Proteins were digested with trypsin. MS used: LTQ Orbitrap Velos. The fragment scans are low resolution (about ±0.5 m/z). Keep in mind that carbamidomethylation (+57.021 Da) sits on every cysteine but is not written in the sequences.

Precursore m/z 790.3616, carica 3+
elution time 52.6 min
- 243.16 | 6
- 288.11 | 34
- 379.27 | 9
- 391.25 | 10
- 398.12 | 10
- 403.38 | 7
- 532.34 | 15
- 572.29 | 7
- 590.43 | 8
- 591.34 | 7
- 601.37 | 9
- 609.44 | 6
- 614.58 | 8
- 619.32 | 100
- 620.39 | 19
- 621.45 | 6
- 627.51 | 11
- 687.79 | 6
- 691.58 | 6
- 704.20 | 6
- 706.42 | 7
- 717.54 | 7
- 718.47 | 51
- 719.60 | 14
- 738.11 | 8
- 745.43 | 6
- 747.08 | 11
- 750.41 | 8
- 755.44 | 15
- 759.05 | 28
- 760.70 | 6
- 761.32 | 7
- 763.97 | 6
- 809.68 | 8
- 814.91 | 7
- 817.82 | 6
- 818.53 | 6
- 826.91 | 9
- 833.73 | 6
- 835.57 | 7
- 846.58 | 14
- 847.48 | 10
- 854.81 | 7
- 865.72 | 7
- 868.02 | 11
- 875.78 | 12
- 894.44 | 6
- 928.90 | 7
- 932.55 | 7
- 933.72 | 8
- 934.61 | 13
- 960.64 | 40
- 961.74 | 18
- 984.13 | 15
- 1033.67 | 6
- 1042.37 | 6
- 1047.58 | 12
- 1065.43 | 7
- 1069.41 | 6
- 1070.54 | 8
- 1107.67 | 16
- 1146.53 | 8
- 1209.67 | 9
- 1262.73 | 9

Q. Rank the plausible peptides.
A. GDFAKANNNDNTFNQVSEDLR [very high]

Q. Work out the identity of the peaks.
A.
* 288.11 = y2
* 403.38 = y3
* 532.34 = y4
* 619.32 = y5
* 718.47 = y6
* 846.58 = y7
* 960.64 = y8
* 1107.67 = y9
* 833.73 = y14++
* 391.25 = b4
* 590.43 = b6
* 818.53 = b8
* 932.55 = b9
* 1047.58 = b10
* 1262.73 = b12
* 984.13 = b18++
* 601.37 = y5-H2O
* 620.39 = y5 isotope
* 961.74 = y8 isotope